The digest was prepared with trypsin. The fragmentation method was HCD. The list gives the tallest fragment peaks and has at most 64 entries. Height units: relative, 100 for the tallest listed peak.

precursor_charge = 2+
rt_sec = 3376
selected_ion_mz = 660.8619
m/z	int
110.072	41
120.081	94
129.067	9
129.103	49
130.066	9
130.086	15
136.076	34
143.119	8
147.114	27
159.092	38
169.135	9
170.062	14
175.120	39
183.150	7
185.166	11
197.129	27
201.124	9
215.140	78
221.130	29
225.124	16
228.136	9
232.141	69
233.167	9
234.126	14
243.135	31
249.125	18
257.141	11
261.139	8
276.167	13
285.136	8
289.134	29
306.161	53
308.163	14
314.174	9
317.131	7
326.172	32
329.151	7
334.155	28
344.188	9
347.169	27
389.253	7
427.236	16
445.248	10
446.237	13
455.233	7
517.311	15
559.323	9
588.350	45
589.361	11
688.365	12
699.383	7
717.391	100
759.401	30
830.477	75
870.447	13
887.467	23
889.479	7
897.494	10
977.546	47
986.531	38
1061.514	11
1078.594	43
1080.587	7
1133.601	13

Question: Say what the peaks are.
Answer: 120.081 = imm. F, 175.120 = y1, 215.140 = a2, 221.130 = internal TF-CO, 225.124 = b2-H2O, 243.135 = b2, 249.125 = internal TF, 276.167 = y2, 314.174 = internal LEA, 326.172 = b3-H2O, 389.253 = y3, 517.311 = y4, 588.350 = y5, 699.383 = y6-H2O, 717.391 = y6, 830.477 = y7, 977.546 = y8, 1078.594 = y9

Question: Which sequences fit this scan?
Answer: ELTFLEAQITR
Chance of being right: 99%

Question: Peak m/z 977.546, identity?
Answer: The signal at m/z 977.546 corresponds to y8, namely the last 8 residues (FLEAQITR), charge 1+.

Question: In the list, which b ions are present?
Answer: b2.